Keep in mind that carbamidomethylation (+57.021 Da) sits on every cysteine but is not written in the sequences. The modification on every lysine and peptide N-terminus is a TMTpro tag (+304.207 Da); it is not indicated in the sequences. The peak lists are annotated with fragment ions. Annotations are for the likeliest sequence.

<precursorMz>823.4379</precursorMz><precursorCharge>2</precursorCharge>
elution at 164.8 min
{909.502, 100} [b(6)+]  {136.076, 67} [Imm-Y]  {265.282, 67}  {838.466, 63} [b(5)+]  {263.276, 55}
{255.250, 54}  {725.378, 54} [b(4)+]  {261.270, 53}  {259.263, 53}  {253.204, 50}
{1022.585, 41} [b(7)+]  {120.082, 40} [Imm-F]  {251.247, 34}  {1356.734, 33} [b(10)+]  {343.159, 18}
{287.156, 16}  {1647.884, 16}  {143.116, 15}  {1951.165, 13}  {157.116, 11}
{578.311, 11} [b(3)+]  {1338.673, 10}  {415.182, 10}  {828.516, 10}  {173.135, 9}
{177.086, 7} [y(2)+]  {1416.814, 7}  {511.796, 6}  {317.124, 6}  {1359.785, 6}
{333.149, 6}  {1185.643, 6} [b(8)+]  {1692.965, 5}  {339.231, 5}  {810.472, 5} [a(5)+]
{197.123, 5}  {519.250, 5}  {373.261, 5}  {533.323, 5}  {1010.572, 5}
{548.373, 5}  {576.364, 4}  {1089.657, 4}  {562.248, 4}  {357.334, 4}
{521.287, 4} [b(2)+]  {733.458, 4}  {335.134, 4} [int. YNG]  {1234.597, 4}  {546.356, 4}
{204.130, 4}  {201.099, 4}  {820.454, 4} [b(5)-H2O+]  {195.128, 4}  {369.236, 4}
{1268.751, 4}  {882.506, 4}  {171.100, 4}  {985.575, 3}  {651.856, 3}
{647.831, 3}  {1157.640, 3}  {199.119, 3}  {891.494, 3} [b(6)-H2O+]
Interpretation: TDGFLALYNGLSA (0.99)
Mods: only the fixed ones; Theoretical neutral mass: 1644.8684 Da; Precursor error: -4.3 ppm; Share of listed intensity explained: 41%; Precursor neutral mass: 1644.861 Da; Termini: one end was not made by the enzyme; Order not fixed by the main ion series: T1-D2, N9-G10, S12-A13

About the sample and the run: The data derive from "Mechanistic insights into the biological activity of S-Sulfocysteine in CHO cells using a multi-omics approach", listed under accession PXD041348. Source species: Cricetulus griseus. Experimental condition: run type: fraction series; strain: CHO-K1 GS; material: cells; extract: tryptic peptides, high pH reversed-phase fraction; fraction: fraction 3. The enzyme used for digestion was trypsin. The peptides were measured on timsTOF Pro.